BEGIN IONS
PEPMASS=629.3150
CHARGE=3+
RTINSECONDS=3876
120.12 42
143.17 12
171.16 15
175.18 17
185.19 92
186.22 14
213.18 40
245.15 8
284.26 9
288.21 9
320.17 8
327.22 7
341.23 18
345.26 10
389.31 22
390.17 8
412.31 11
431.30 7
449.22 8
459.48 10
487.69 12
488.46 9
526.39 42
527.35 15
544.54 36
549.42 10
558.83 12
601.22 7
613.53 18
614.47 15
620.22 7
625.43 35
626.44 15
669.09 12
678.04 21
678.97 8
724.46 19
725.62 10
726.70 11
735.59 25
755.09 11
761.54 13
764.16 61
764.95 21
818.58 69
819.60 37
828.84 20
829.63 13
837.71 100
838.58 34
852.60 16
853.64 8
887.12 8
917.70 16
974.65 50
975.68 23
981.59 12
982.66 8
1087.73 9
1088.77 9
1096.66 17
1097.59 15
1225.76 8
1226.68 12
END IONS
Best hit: LVFGDEEDEQVVHTLR (0.99)
Monoisotopic mass: 1884.9218 Da | Precursor error: +0.7 ppm | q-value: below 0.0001 | Protein's organism: Toxoplasma gondii | Precursor neutral mass: 1884.923 Da | Residues whose order the peaks leave open: none
Explained peaks: imm F = 120.12, y1 = 175.18, a2 = 185.19, b2 = 213.18, y2 = 288.21, y3 = 389.31, y3 iso1 = 390.17, y4 = 526.39, y4 iso1 = 527.35, y14(3+) = 558.83, y10(2+) = 613.53, y5 = 625.43, y5 iso1 = 626.44, y11-H2O(2+) = 669.09, y11(2+) = 678.04, y6 = 724.46, y6 iso1 = 725.62, y12(2+) = 735.59, y13-H2O(2+) = 755.09, y13(2+) = 764.16, y14(2+) = 837.71, y7 = 852.60, y7 iso1 = 853.64, y15(2+) = 887.12, y8 = 981.59, y8 iso1 = 982.66, y9 = 1096.66, y9 iso1 = 1097.59, y10 = 1225.76

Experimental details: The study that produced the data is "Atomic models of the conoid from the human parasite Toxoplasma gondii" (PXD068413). Taxonomy: Toxoplasma gondii. Isolated conoid preparation run on 12% Bis-Tris SDS-PAGE, lanes cut into three sections and pooled, in-gel trypsin digestion; 2 h gradient on C18 CSH nanocolumn, Orbitrap Eclipse OT-IT-HCD. Digestion enzyme: trypsin. Mass spectrometer: Orbitrap Eclipse. Fragment masses are of low resolution, good to about 0.5 m/z.